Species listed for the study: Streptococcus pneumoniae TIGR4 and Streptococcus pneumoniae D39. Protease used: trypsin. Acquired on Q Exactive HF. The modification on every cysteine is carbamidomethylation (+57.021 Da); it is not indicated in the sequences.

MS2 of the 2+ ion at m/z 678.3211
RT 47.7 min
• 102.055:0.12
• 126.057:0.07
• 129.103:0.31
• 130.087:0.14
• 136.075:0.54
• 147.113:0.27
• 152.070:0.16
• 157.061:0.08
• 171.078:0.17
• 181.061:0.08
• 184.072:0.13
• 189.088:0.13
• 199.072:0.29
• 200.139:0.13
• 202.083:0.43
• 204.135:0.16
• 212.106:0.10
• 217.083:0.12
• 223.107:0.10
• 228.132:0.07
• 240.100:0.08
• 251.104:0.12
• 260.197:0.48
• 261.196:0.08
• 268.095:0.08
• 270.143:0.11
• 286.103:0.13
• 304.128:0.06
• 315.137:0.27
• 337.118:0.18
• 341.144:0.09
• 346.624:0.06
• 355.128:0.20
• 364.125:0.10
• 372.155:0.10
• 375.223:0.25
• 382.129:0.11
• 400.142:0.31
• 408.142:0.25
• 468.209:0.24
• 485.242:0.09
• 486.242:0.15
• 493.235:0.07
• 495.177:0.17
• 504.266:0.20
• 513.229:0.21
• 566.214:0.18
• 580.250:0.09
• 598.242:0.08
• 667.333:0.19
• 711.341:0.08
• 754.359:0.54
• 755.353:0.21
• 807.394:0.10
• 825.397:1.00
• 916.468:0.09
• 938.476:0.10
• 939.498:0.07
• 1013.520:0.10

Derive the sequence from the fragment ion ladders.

The precursor has m/z 678.3211 and charge 2+, which gives a neutral mass of 1354.628 Da.

y series read C-terminus first; origin at water plus a proton (19.018):
y1 147.113: +128.095 = K
y2 260.197: +113.084 = L/I
y3 375.223: +115.026 = D
y4 504.266: +129.043 = E
y5 667.333: +163.067 = Y
y6 754.359: +87.026 = S
y7 825.397: +71.038 = A
y8 938.476: +113.079 = L/I
MH+ exceeds the last y ion by 417.16, corresponding to an unread stretch

Sequence with mass gaps: {417.16}LASYEDLK. Read L as L or I.

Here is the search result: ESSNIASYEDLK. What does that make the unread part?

The gap of 417.16 is ESSN, calculated 417.150.
Total: 1354.625 Da calculated, 1354.628 Da from the precursor.

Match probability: 99%
Marked peaks:
m/z 102.055: a1+
m/z 129.103: y1-H2O+
m/z 130.087: y1-NH3+
m/z 136.075: imm. Y
m/z 147.113: y1+
m/z 184.072: int(SN-H2O)
m/z 189.088: a2+
m/z 199.072: b2-H2O+
m/z 202.083: int(SN)
m/z 217.083: b2+
m/z 223.107: int(SY-CO)
m/z 251.104: int(SY)
m/z 260.197: y2+
m/z 286.103: b3-H2O+
m/z 375.223: y3+
m/z 400.142: b4-H2O+
m/z 408.142: int(YED)
m/z 504.266: y4+
m/z 513.229: b5-H2O+
m/z 667.333: y5+
m/z 754.359: y6+
m/z 807.394: y7-H2O+
m/z 825.397: y7+
m/z 938.476: y8+